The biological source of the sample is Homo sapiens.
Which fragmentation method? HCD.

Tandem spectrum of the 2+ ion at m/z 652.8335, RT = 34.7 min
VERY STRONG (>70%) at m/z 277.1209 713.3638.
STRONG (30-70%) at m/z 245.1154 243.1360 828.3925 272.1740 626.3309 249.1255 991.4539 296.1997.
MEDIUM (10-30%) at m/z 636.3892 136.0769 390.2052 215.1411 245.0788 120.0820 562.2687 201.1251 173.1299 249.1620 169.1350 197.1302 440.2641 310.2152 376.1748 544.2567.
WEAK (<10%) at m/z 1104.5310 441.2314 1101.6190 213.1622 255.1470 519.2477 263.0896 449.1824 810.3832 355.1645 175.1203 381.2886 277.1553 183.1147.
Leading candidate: LSLYDSPQEPR [secure]
Modifications: none; Formula: C57H89N15O20; Matched intensity: 47%; From protein: Docking protein 2 (DOK2, O60496); Protein positions: 354-364; Protein's organism: Homo sapiens; Measured neutral mass: 1303.652 Da; Stretches of unproven order: L1-S2, P7-E9
Peak assignments:
713.3638 → y6
828.3925 → y7
272.1740 → y2
626.3309 → y5
991.4539 → y8
296.1997 → b3-H2O
136.0769 → Imm-Y
201.1251 → b2
173.1299 → a2
249.1620 → int LY-CO
544.2567 → y9-NH3++
1104.5310 → y9
255.1470 → y2-NH3
810.3832 → y7-H2O
355.1645 → int PQE
175.1203 → y1
277.1553 → int LY
183.1147 → b2-H2O